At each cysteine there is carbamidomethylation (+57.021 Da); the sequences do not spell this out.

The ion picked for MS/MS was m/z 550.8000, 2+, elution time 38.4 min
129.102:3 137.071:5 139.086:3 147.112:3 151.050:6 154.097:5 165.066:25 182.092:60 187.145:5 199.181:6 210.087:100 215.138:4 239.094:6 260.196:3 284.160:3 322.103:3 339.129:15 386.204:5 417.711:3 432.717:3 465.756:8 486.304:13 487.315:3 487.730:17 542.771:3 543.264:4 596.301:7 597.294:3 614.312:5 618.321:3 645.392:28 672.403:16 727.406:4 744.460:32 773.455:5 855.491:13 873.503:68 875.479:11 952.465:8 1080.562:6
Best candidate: (ac)-NAEVGTNLIK (confident, 99%)
Modifications: acetylation on the N-terminus
Molecular formula: C47H81N13O17
Error: -1.7 ppm
Bonds covered: 5 of 9
Protein: Beta,beta-carotene 15,15'-dioxygenase (BCO1, Q9HAY6)
Fragment assignments: y1 at 147.112; y2 at 260.196; y6 at 645.392; y7 at 744.460; y8 at 873.503; y1-H2O at 129.102; y8-H2O at 855.491; b2-H2O at 210.087; b3-H2O at 339.129; int(GTNL) at 386.204

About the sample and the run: Taxon: Homo sapiens. Peptides were produced with trypsin as the protease. Dissociation method: HCD.